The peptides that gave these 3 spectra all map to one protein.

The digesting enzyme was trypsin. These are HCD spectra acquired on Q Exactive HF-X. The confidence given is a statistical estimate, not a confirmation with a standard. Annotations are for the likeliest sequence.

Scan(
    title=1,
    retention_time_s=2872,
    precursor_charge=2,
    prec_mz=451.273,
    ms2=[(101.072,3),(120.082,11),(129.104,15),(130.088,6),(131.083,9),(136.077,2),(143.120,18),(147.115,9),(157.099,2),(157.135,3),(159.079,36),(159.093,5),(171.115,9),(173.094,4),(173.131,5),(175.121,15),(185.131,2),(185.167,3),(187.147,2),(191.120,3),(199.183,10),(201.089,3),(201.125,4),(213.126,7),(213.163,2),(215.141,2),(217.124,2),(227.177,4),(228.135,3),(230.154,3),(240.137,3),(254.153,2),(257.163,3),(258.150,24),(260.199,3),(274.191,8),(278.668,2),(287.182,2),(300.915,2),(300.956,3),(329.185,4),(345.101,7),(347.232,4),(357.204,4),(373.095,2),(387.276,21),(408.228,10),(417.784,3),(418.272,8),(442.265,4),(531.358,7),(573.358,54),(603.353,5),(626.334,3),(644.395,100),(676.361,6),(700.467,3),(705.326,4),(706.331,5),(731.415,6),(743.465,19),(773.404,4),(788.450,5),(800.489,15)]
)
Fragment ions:
175.121: y1
274.191: y2
387.276: y3
573.358: y4
287.182: y4^2+
644.395: y5
743.465: y6
800.489: y7
159.079: b2
258.150: b3
329.185: b4
257.163: y2-NH3
278.668: y4-NH3^2+
240.137: b3-H2O
131.083: a2
230.154: a3
442.265: precursor-H2O^2+
129.104: int. GV-CO
143.120: int. VA-CO
157.099: int. GV
171.115: int. VA
185.167: int. IV-CO
213.163: int. IV
228.135: int. GVA
159.093: imm. W
First choice: TGVAWIVR - 99%

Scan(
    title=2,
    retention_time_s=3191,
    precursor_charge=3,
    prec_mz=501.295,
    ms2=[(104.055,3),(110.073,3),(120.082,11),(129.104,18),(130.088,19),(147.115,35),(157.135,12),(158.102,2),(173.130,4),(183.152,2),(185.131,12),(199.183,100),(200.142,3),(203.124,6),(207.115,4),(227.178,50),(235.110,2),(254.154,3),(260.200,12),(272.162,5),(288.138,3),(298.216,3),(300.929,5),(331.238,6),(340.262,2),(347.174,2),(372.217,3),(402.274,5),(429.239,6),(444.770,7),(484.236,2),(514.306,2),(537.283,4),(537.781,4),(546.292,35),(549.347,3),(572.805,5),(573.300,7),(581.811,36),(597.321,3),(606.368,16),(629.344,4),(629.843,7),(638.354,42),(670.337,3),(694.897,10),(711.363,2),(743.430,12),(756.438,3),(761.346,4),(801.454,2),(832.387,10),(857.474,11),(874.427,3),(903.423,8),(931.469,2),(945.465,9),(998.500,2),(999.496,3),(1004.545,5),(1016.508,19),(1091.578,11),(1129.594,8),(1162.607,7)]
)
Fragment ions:
147.115: y1
260.200: y2
331.238: y3
402.274: y4
549.347: y5
606.368: y6
743.430: y7
372.217: y7^2+
857.474: y8
429.239: y8^2+
1004.545: y9
1091.578: y10
546.292: y10^2+
1162.607: y11
581.811: y11^2+
638.354: y12^2+
694.897: y13^2+
227.178: b2
340.262: b3
129.104: y1-H2O
130.088: y1-NH3
537.283: y10-H2O^2+
537.781: y10-NH3^2+
572.805: y11-H2O^2+
573.300: y11-NH3^2+
629.344: y12-H2O^2+
629.843: y12-NH3^2+
199.183: a2
157.135: int. LA-CO
185.131: int. LA
207.115: int. SF-CO
235.110: int. SF
254.154: int. LAS-H2O
272.162: int. LAS
298.216: int. LLA
347.174: int. GFAA
110.073: imm. H
120.082: imm. F
First choice: ILLASFNHGFAAIK - 99%

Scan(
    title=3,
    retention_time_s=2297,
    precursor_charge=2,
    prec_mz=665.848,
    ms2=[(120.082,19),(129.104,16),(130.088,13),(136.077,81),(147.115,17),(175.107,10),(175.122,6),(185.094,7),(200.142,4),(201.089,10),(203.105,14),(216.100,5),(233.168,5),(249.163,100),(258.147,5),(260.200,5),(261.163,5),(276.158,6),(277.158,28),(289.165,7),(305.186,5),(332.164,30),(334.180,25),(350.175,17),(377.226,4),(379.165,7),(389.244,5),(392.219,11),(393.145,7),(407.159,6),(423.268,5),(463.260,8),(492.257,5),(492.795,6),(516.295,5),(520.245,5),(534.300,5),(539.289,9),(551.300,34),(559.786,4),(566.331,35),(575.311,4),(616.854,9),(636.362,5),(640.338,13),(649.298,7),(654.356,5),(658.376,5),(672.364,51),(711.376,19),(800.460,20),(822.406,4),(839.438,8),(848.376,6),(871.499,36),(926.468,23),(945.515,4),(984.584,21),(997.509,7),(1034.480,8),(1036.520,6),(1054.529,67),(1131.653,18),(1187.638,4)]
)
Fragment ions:
147.115: y1
305.186: y3
392.219: y4
539.289: y5
640.338: y6
711.376: y7
839.438: y8
926.468: y9
997.509: y10
1054.529: y11
277.158: b2
334.180: b3
129.104: y1-H2O
130.088: y1-NH3
822.406: y8-NH3
1036.520: y11-H2O
575.311: y12-H2O^2+
249.163: a2
216.100: int. SQ
120.082: imm. F
136.077: imm. Y
First choice: YLGASQATFSGTK - 90%

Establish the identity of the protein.
ABC transporter substrate-binding protein/permease (KII88_01910, A0AB35FXG3, Leuconostoc gelidum).

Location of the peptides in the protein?
TGVAWIVR (113-120), ILLASFNHGFAAIK (222-235), YLGASQATFSGTK (247-259).

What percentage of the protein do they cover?
35/477 residues (7%).